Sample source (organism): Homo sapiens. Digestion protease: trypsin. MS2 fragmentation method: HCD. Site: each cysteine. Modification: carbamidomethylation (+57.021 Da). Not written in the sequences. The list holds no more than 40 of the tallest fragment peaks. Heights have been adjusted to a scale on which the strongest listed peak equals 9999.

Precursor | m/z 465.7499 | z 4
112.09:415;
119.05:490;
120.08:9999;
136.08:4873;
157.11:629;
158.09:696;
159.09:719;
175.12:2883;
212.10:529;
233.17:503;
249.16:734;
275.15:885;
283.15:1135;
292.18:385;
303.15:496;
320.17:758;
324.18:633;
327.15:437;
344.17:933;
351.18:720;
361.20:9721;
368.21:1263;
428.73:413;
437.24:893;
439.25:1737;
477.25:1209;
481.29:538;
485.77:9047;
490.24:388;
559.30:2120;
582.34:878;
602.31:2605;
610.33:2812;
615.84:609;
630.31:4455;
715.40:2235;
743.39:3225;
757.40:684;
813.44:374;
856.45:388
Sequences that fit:
1. RYFYLFPNRLEWR: firm
Modified residues: none
Molecular formula: C91H126N24O19
Calculated monoisotopic mass: 1858.9631 Da
Error: +4.0 ppm
Explained intensity: 91%
Order not fixed by the main ion series: R1-Y2, F3-Y4, N8-L10
Peak labels: 175.12 [y1], 361.20 [y2], 490.24 [y3], 437.24 [y6++], 485.77 [y7++], 324.18 [y7+++], 559.30 [y8++], 615.84 [y9++], 320.17 [b2], 630.31 [b4], 743.39 [b5], 157.11 [y1-H2O], 158.09 [y1-NH3], 344.17 [y2-NH3], 856.45 [y6-NH3], 428.73 [y6-NH3++], 477.25 [y7-NH3++], 303.15 [b2-NH3], 292.18 [a2], 439.25 [a3], 602.31 [a4], 715.40 [a5], 212.10 [PN internal], 368.21 [PNR internal], 481.29 [PNRL internal], 610.33 [PNRLE internal], 112.09 [imm(R-NH3)], 120.08 [imm(F)], 136.08 [imm(Y)], 159.09 [imm(W)]